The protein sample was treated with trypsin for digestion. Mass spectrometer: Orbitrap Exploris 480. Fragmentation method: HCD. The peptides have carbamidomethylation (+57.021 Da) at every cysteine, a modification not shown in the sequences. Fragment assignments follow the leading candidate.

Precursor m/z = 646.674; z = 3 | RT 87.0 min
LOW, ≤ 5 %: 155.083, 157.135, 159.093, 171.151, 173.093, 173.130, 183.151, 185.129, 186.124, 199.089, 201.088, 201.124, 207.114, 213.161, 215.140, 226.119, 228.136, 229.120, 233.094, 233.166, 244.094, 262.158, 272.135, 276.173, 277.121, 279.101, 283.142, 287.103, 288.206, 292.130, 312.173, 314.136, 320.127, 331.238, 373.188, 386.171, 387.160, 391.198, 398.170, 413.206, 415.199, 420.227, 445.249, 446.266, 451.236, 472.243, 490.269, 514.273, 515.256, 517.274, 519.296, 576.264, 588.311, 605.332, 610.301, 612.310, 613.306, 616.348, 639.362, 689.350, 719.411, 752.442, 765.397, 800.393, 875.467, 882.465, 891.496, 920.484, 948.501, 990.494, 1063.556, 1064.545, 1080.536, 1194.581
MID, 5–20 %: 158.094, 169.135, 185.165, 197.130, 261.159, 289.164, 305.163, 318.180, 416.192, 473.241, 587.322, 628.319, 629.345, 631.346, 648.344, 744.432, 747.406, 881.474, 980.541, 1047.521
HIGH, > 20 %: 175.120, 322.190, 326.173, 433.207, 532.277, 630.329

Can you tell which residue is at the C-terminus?
Residue: lysine (K).

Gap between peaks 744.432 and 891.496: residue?
The match is phenylalanine (F): gap 147.064, residue mass 147.068.

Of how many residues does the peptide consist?
Residue count: 18.

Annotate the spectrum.
261.16	y2 +NK
318.18	y3 +G
433.21	y4 +N[Deamidated]
532.28	y5 +V
631.35	y6 +V
744.43	y7 +L
891.50	y8 +F
1063.56	y10 +DG
276.17	b2 +FK
420.23	b4 +GS
519.30	b5 +V
648.34	b6 +E
747.41	b7 +V
875.47	b8 +Q
990.49	b9 +D
1047.52	b10 +G
1194.58	b11 +F
415.20	y4-H2O
515.26	y5-NH3
158.09	b3-H2O++
630.33	b6-H2O
719.41	a7
287.10	int N[Deamidated]GN
320.13	int DGF
386.17	int VN[Deamidated]GN

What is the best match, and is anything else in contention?
FKGSVEVQDGFLVVN[Deamidated]GNK - 99%

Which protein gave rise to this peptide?
Glyceraldehyde-3-phosphate dehydrogenase (BmGAPDH, Q1EPM0), residues 53 to 70 (shared; other genes: 1).

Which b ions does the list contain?
b2, b4, b5, b6, b7, b8, b9, b10 and b11.

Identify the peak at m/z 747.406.
m/z 747.406 = b7; the first 7 residues (FKGSVEV), charge 1+.